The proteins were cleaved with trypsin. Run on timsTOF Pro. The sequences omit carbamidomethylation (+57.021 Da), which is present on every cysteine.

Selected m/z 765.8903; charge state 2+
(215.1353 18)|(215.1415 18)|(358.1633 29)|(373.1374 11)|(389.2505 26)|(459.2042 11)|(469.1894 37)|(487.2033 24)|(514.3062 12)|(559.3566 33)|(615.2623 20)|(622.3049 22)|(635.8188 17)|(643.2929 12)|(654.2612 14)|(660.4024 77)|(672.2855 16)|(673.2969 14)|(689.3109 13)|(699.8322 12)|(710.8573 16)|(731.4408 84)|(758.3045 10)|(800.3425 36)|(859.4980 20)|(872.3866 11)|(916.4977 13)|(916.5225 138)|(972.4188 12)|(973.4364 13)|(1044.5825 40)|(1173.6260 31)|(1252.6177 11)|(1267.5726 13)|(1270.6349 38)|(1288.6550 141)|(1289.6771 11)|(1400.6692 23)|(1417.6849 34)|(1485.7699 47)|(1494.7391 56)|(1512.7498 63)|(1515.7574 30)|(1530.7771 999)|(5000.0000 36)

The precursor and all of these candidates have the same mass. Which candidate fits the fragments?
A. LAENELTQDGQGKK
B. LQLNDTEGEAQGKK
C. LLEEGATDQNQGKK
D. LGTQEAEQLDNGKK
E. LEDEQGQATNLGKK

E, which is LEDEQGQATNLGKK.

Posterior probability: 0.99
Ions assigned: a2 = 215.1415; b3 = 358.1633; int. DEQ = 373.1374; b4-H2O = 469.1894; b4 = 487.2033; y5 = 559.3566; b5 = 615.2623; y12-H2O++ = 635.8188; y6 = 660.4024; b6 = 672.2855; y7 = 731.4408; b7 = 800.3425; y8 = 859.4980; y9 = 916.5225; b9 = 972.4188; y10 = 1044.5825; y11 = 1173.6260; y12-H2O = 1270.6349; y12 = 1288.6550; y13-NH3 = 1400.6692; y13 = 1417.6849; parent = 1530.7771